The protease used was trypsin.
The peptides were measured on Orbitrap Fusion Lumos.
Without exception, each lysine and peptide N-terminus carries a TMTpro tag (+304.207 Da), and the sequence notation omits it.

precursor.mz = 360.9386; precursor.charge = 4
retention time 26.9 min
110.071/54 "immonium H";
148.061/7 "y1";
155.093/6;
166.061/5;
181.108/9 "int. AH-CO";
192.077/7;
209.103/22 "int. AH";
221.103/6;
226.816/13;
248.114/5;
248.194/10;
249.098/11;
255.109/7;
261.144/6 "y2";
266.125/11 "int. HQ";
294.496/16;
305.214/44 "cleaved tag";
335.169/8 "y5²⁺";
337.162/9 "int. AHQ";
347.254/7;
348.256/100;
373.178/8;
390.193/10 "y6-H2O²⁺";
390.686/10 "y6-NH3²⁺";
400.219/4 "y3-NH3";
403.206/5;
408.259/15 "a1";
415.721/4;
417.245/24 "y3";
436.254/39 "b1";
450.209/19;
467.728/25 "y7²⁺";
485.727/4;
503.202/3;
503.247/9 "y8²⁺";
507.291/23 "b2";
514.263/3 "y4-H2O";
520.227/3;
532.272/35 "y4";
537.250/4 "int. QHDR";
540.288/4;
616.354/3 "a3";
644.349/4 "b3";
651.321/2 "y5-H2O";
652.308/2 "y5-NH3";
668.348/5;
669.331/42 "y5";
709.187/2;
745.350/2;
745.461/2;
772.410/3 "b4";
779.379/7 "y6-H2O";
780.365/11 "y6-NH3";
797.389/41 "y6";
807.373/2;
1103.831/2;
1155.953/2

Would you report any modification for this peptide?
Modifications to report: none.

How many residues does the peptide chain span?
9 amino acid residues.

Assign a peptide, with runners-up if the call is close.
1. MAHQHDRLE 99%

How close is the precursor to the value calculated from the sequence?
Calculated m/z 360.9389 implies an error of -0.8 ppm.

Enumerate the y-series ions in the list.
y1, y2, y3, y4, y5, y6, y7 and y8.

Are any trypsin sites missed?
Yes: after R7 (1 in all).